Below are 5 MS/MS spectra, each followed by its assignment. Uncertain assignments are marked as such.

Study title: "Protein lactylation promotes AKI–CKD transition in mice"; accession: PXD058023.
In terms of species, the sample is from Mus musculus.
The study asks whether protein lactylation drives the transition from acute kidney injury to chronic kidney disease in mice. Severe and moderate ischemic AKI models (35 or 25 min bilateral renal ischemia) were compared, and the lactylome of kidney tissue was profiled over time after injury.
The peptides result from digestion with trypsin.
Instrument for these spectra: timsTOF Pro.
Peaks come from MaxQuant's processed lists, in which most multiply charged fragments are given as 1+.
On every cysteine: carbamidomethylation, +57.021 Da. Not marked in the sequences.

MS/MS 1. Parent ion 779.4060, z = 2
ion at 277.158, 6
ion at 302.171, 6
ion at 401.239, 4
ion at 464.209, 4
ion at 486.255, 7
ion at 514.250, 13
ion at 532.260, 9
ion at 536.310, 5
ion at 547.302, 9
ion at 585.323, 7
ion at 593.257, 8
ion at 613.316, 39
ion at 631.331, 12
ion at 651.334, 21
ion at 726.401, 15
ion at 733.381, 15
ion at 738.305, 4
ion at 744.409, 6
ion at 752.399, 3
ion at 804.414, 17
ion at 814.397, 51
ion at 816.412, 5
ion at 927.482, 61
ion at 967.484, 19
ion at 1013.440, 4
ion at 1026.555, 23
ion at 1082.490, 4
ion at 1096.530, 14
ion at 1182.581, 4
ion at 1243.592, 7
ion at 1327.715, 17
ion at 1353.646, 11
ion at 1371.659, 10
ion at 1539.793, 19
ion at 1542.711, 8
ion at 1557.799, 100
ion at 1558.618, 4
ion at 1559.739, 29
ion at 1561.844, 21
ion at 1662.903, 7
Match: ETSK(hib)VIYDFIEK (probable, 90%)
Mass error: +0.0 ppm; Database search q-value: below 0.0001; Residues the ladder does not order: E1-T2, S3-K4, F9-K12
Ion assignments:
  302.17 int(SK(hib))
  401.24 int(SK(hib)V)
  514.25 b4-H2O
  532.26 b4
  536.31 y4
  613.32 b5-H2O
  631.33 b5
  651.33 y5
  726.40 b6-H2O
  744.41 b6
  814.40 y6
  927.48 y7
  1026.56 y8
  1327.72 y10
  1557.80 precursor

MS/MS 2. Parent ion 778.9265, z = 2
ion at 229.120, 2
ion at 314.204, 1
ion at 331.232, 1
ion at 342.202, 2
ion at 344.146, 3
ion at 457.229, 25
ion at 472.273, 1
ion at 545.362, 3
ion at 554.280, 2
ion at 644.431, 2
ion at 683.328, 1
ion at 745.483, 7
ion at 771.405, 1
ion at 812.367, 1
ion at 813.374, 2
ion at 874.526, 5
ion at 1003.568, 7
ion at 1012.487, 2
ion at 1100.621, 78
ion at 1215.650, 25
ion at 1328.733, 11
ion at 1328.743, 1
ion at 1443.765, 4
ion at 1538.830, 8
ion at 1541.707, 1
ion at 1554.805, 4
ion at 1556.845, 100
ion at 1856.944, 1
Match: IDIDPEETVK(hib)ALK (probable, 90%)
Mass error: +2.5 ppm; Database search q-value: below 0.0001; Residues the ladder does not order: A11-K13
Ion assignments:
  229.12 b2
  314.20 a3
  331.23 y3
  342.20 b3
  344.15 int(DID)
  457.23 b4
  545.36 y4
  554.28 b5
  644.43 y5
  683.33 b6
  745.48 y6
  812.37 b7
  874.53 y7
  1003.57 y8
  1012.49 b9
  1100.62 y9
  1215.65 y10
  1328.73 y11
  1443.77 y12
  1556.85 precursor

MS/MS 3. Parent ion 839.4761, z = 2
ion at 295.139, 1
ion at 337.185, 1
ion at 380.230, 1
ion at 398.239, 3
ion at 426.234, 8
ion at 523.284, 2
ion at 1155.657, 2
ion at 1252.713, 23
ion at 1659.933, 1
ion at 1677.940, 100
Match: PGASLPPLNLK(lac)ELEK (uncertain, 40%); alternatively anything else (uncertain, 60%)
Ion assignments:
  295.14 b4-H2O
  398.24 a5
  426.23 b5
  523.28 b6
  1155.66 y9
  1252.71 y10
  1677.94 precursor

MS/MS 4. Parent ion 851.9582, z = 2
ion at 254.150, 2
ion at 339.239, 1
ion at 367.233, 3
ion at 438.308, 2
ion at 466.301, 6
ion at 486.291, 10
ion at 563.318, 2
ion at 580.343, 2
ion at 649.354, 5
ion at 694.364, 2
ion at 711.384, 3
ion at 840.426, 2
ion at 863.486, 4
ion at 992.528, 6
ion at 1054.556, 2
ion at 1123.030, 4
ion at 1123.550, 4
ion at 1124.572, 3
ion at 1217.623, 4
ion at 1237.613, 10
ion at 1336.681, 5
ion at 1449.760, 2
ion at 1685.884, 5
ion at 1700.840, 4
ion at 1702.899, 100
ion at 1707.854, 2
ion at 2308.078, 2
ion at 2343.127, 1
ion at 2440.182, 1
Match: GPVLVNMEK(hib)YPIEK (probable, 90%)
Mass error: +0.4 ppm; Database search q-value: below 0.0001; Residues the ladder does not order: G1-V3, P11-K14
Ion assignments:
  254.15 b3
  339.24 a4
  367.23 b4
  438.31 a5
  466.30 b5
  486.29 y4
  563.32 b6-NH3
  580.34 b6
  649.35 y5
  694.36 b7-NH3
  711.38 b7
  840.43 b8
  863.49 y6
  992.53 y7
  1054.56 b9
  1217.62 b10
  1237.61 y9
  1336.68 y10
  1449.76 y11
  1702.90 precursor

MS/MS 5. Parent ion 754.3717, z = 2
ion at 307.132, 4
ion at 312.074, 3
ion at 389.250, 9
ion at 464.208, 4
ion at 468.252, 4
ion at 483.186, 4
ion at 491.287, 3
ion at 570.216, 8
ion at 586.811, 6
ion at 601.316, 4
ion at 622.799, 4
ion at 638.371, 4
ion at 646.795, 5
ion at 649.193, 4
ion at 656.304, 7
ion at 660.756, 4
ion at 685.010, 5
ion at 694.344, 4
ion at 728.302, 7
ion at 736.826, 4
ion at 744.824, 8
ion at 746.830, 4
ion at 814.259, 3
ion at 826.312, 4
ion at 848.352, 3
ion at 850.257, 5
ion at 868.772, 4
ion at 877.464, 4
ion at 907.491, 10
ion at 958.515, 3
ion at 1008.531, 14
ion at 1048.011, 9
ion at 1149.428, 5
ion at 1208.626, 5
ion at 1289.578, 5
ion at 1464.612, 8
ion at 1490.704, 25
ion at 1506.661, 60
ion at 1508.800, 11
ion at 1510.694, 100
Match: DNAGAATEEFIK(hib)R (uncertain, 40%); alternatively anything else (uncertain, 60%)
Ion assignments:
  389.25 y2
  483.19 b6-NH3
  907.49 y6
  1008.53 y7